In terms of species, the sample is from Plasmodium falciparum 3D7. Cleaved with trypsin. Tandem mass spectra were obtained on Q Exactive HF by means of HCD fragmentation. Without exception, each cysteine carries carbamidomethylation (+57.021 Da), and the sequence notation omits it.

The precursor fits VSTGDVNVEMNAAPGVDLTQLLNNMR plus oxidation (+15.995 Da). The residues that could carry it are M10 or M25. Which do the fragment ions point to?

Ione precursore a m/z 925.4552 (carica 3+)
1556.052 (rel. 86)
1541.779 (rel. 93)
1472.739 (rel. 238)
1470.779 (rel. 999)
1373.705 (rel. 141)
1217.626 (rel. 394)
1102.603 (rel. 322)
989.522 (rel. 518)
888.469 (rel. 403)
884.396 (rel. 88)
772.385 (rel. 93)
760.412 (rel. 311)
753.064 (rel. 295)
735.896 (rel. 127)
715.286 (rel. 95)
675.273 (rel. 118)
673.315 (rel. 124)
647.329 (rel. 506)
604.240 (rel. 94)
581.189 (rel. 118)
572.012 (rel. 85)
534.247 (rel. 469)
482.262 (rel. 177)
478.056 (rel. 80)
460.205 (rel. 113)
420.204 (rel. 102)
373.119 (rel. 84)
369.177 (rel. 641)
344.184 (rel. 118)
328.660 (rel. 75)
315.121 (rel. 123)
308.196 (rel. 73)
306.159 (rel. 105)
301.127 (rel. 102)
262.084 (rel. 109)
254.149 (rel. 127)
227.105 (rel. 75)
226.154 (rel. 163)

The modification is on M10: VSTGDVNVEM(ox)NAAPGVDLTQLLNNMR. y5 at 647.329, y8 at 989.522 and y13 at 1470.779 will fit M10 but will not fit M25.

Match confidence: 99%
Marked peaks:
y2: 306.159
y3: 420.204
y4: 534.247
y5: 647.329
y6: 760.412
y7: 888.469
y8: 989.522
y9: 1102.603
y10: 1217.626
y12: 1373.705
y13: 1470.779
y13++: 735.896
b5: 460.205
b7: 673.315
b8: 772.385
b9-NH3: 884.396
PGV internal: 254.149
M(ox)N internal: 262.084
PGVD internal: 369.177
PGVDL internal: 482.262